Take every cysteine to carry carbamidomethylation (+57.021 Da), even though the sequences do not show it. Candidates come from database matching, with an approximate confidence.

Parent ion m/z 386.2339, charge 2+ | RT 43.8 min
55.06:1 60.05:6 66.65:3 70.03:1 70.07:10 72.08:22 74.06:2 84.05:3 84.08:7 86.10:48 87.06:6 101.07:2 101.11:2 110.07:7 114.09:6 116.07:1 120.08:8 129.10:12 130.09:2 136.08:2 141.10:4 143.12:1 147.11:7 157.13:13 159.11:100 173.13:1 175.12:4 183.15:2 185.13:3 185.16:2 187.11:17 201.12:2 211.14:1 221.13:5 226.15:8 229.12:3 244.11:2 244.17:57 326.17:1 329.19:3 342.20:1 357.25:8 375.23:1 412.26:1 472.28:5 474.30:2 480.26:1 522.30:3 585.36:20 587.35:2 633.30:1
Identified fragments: a1 = 60.05, imm. P = 70.07, imm. V = 72.08, imm. K-NH3 = 84.08, imm. L/I = 86.10, imm. K = 101.11, y1-H2O = 129.10, y1-NH3 = 130.09, y1 = 147.11, a2 = 159.11, int(LP-CO) = 183.15, b2 = 187.11, int(LD-CO) = 201.12, int(LP) = 211.14, y2-H2O = 226.15, int(LD) = 229.12, y2 = 244.17, int(DLP) = 326.17, int(LDL) = 342.20, y3 = 357.25, y4 = 472.28, y5 = 585.36
Plausible peptides:
* SVLDLPK (prob. 99%)
Mods: none
Formula: C35H62N8O11
Monoisotopic mass: 770.4538 Da
Precursor error: -0.7 ppm
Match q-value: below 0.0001
Measured neutral mass: 770.453 Da
Stretches of unproven order: S1-V2

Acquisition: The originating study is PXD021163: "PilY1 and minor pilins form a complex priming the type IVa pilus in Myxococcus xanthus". Sample from Myxococcus xanthus DK 1622. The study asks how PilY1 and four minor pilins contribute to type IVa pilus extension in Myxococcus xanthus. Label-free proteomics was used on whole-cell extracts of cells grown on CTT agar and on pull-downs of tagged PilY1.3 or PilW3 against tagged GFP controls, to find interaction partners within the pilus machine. Recorded for this sample: strain: DK1622 derivative. Proteolysis was carried out with trypsin. Tandem mass spectra were obtained on Q Exactive.